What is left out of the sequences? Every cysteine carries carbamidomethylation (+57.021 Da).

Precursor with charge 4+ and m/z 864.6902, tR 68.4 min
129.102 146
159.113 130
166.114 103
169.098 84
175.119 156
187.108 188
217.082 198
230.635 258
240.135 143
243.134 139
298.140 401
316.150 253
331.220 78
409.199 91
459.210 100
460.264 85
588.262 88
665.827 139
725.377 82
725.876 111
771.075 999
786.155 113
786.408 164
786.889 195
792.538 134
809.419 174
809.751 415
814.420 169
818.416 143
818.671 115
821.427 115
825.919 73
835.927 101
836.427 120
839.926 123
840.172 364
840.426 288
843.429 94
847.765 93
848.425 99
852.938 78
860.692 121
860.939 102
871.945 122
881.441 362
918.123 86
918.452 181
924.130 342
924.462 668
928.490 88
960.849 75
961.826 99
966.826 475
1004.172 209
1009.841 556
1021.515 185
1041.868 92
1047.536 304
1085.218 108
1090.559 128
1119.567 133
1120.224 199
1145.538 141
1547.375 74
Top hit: VSELEKQTDDLRGEIAVLEATVQNNQDERR, probability 0.99
Calculated monoisotopic mass: 3454.7288 Da
Mass error: +0.8 ppm
Bond coverage: 20 of 29
Protein: Early endosome antigen 1 (EEA1, Q15075)
Position in protein: 1264-1293
Order not shown by the fragments: L11-R12, G13-E14, L18-E19, A20-N24, N25-D27
Ions assigned: 175.119 is y1, 331.220 is y2, 166.114 is y2²⁺, 460.264 is y3, 230.635 is y3²⁺, 409.199 is y6²⁺, 665.827 is y11²⁺, 786.889 is y13²⁺, 836.427 is y14²⁺, 871.945 is y15²⁺, 928.490 is y16²⁺, 1021.515 is y18²⁺, 771.075 is y20³⁺, 809.419 is y21³⁺, 847.765 is y22³⁺, 881.441 is y23³⁺, 924.130 is y24³⁺, 966.826 is y25³⁺, 1009.841 is y26³⁺, 1047.536 is y27³⁺, 1090.559 is y28³⁺, 1119.567 is y29³⁺, 839.926 is y29⁴⁺, 187.108 is b2, 316.150 is b3, 814.420 is b7, 1145.538 is b10, 169.098 is b2-H2O, 298.140 is b3-H2O, 848.425 is b15-H2O²⁺, 159.113 is a2, 217.082 is internal SE, 243.134 is internal EL, 459.210 is internal SELE, 809.751 is y21³⁺ isotope, 840.172 is y29⁴⁺ isotope, 840.426 is y29⁴⁺ 2nd isotope, 924.462 is y24³⁺ isotope

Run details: The sample under study is from Homo sapiens. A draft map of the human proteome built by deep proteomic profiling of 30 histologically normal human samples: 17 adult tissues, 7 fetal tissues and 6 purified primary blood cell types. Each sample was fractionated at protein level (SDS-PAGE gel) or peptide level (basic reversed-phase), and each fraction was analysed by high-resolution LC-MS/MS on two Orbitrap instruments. The sample: clinical group: histologically normal; time: fetal; material: ovary; extract: basic reversed-phase peptide fractionation; method: basic reversed-phase fractionation, LTQ Orbitrap Elite; fraction: 08. The sample was digested using trypsin. Acquired with HCD fragmentation.